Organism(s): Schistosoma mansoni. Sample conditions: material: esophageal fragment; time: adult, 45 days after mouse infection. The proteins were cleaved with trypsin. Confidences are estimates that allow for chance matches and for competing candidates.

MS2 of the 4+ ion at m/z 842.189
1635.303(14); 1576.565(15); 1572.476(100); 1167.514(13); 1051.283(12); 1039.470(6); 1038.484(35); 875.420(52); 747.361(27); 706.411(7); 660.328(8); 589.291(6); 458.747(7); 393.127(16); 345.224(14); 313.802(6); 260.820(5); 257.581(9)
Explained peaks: y(3) at 345.22; y(5) at 589.29; y(6) at 660.33; y(7) at 747.36; y(9) at 875.42; y(10) at 1038.48; y(11) at 1167.51
Shortlist: {"LLGVHLLGPSAGELINEAVLAMEYGASAEDVAR": "60%"}